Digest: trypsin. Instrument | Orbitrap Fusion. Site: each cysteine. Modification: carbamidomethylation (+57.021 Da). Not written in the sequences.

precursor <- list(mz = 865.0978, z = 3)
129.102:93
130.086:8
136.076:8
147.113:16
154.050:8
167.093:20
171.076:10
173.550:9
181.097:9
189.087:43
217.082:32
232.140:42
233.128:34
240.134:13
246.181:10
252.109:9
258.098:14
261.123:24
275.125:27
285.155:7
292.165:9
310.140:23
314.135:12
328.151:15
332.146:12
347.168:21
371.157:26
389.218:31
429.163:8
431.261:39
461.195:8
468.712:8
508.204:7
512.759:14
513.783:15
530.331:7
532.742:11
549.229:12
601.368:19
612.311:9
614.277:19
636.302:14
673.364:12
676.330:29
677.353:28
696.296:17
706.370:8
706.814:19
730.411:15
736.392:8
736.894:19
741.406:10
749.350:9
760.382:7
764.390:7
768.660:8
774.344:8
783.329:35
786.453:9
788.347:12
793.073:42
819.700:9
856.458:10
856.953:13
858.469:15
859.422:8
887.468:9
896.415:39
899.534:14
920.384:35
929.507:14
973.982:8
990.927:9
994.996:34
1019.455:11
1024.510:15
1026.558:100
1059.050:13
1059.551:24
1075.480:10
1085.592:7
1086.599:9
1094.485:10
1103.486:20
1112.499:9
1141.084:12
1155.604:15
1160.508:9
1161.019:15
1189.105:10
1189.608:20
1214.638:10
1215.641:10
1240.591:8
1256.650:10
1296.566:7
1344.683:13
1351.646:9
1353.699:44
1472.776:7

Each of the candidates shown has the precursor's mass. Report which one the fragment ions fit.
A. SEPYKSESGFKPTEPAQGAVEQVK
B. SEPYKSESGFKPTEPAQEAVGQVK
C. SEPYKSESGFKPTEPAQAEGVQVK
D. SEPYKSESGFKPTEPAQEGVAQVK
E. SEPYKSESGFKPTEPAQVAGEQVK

SEPYKSESGFKPTEPAQEAVGQVK (B).

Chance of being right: 99%
Peaks accounted for:
| m/z | ion |
|---|---|
| 147.113 | y1 |
| 246.181 | y2 |
| 431.261 | y4 |
| 530.331 | y5 |
| 601.368 | y6 |
| 730.411 | y7 |
| 858.469 | y8 |
| 929.507 | y9 |
| 1026.558 | y10 |
| 513.783 | y10++ |
| 1155.604 | y11 |
| 1256.650 | y12 |
| 1353.699 | y13 |
| 677.353 | y13++ |
| 741.406 | y14++ |
| 994.996 | y19++ |
| 1059.050 | y20++ |
| 1189.105 | y22++ |
| 793.073 | y22+++ |
| 217.082 | b2 |
| 314.135 | b3 |
| 1112.499 | b10 |
| 1240.591 | b11 |
| 129.102 | y1-H2O |
| 130.086 | y1-NH3 |
| 1094.485 | b10-H2O |
| 189.087 | a2 |
| 859.422 | prec-NH3+++ |
| 285.155 | internal VGQ |
| 310.140 | internal PTE-H2O |
| 328.151 | internal PTE |
| 389.218 | internal PYK |
| 136.076 | imm(Y) |
| 1059.551 | y20++ isotope |
| 1189.608 | y22++ isotope |
Probably co-isolated: KEKEEADLLLEQQR, 2+, precursor 864.96. Ions: y5 673.364, y6 786.453, y7 899.534, y9 1085.592, y10 1214.638